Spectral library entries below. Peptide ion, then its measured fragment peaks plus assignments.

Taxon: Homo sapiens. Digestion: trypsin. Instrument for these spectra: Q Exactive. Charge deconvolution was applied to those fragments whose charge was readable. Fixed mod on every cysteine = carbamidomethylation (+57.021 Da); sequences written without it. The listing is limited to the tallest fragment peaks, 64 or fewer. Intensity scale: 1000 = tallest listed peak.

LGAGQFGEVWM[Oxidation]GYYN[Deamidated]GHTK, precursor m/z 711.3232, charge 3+
{120.0819, 551} "imm(F)"|{129.0668, 97} "int GA"|{129.1033, 279} "y1-H2O"|{130.0662, 457}|{130.0870, 99} "y1-NH3"|{132.0817, 101}|{133.0869, 656}|{136.0768, 700} "imm(Y)"|{140.1447, 132}|{143.1189, 79} "a2"
{147.1138, 166} "y1"|{155.0711, 250}|{159.0928, 1000} "imm(W)"|{171.1141, 311} "b2"|{175.1205, 131}|{177.1140, 198}|{178.0538, 205}|{179.0497, 131}|{183.1499, 127}|{186.0886, 186} "int GQ"
{187.0739, 136} "int GE"|{187.0886, 72}|{187.1090, 121}|{195.0901, 121} "int GH"|{197.1304, 79}|{199.0970, 136}|{199.1821, 88}|{201.1250, 106} "int EV-CO"|{205.0989, 96} "int FG"|{210.0271, 101}
{229.1204, 101} "int EV"|{233.1664, 77}|{239.1151, 83} "int HT"|{239.1509, 82}|{242.1521, 98} "b3"|{244.1676, 83}|{248.1623, 95} "y2"|{253.0985, 155}|{257.1262, 72} "int AGQ"|{261.1616, 90}
{266.0821, 130}|{310.1165, 77} "int N[Deamidated]GH"|{314.1477, 94} "int GAGQ"|{334.1415, 128} "int FGE"|{385.2275, 183}|{424.2328, 83} "y4-H2O"|{442.2435, 376} "y4"|{539.2604, 139} "y5-H2O"|{557.2717, 521} "y5"|{578.2851, 76}
{693.2708, 74}|{702.3312, 130} "y6-H2O"|{713.3430, 73}|{720.3351, 353} "y6"|{760.3657, 96} "b8"|{774.4941, 71}|{859.4399, 96} "b9"|{883.4007, 130} "y7"|{922.4117, 152} "y8-H2O"|{937.5984, 85}
{940.4223, 556} "y8"|{1023.4599, 182} "y9-CH4SO"|{1087.4700, 111}|{2134.2400, 130}
Probability correct: 98%

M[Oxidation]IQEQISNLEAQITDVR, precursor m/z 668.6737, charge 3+
{131.0715, 59}|{133.0870, 1000}|{140.1442, 31}|{150.0927, 48}|{155.0712, 21}|{157.1029, 19}|{169.1348, 31}|{175.0979, 43}|{175.1203, 91} "y1"|{176.1085, 45}
{177.1135, 297}|{183.0780, 18}|{197.1305, 21} "b2-CH4SO"|{200.1044, 45}|{200.1413, 17}|{202.0845, 42}|{202.1242, 93}|{209.1302, 85}|{221.1413, 31}|{233.1337, 89} "a2"
{235.1460, 171}|{242.1556, 45}|{243.1360, 21}|{261.1294, 39} "b2"|{261.1621, 244}|{270.1470, 41}|{274.1895, 467} "y2"|{287.1778, 783}|{311.1379, 19}|{315.1695, 22} "int ISN"
{320.1998, 64}|{325.1884, 22} "b3-CH4SO"|{327.2088, 200}|{328.2125, 257}|{346.2153, 78}|{359.0282, 60}|{369.1428, 30}|{372.2307, 69}|{373.2347, 93}|{386.1695, 51} "int QEQ"
{389.1821, 54}|{412.2631, 63}|{413.2663, 121}|{454.2339, 18} "b4-CH4SO"|{457.2858, 19}|{458.2859, 47}|{490.2666, 102} "y4"|{497.3164, 19}|{498.3197, 109}|{518.2313, 67} "b4"
{535.2580, 43}|{583.3727, 92}|{603.3511, 157} "y5"|{646.2914, 128} "b5"|{714.3832, 51} "y6-NH3"|{731.4092, 117} "y6"|{759.3769, 73} "b6"|{802.4478, 301} "y7"|{828.4017, 22} "b7-H2O"|{913.4902, 23} "y8-H2O"
{931.4901, 179} "y8"|{942.4481, 20} "b8-H2O"|{960.4607, 18} "b8"|{1044.5813, 37} "y9"
Probability correct: 99%